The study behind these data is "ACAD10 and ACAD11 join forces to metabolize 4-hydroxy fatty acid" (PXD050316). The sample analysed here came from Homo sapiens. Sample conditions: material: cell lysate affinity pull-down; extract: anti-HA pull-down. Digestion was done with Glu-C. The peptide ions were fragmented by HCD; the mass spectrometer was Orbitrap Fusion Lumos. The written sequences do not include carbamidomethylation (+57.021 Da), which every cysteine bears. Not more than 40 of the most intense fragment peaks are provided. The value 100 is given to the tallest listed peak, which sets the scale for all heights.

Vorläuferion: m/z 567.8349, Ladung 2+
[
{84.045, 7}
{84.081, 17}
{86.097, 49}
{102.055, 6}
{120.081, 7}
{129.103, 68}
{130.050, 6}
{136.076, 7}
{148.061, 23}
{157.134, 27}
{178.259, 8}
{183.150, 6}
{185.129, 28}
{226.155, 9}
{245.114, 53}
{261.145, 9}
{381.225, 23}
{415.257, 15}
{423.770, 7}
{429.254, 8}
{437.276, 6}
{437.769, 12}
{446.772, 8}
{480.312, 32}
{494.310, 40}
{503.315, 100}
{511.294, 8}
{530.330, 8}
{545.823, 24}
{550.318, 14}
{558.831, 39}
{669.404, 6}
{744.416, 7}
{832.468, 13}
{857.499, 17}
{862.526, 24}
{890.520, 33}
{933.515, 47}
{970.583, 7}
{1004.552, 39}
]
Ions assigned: 148.06 (y1), 261.15 (y2), 530.33 (y4), 511.29 (y8++), 185.13 (b2), 381.23 (b6++), 437.77 (b7++), 494.31 (b8++), 130.05 (y1-H2O), 669.40 (y5-NH3), 832.47 (y6-NH3), 933.52 (y7-NH3), 1004.55 (y8-NH3), 744.42 (b6-NH3), 857.50 (b7-NH3), 429.25 (b7-NH3++), 970.58 (b8-NH3), 157.13 (a2), 558.83 (p-H2O++), 84.05 (imm(E-H2O)), 86.10 (imm(L/I)), 102.06 (imm(E)), 136.08 (imm(Y))
Rank 1: IATYRRLLE
Probability correct: 99%
Runners-up: nothing close
Precursor error: -0.4 ppm | Matched intensity: 50% | Stretches of unproven order: T3-R5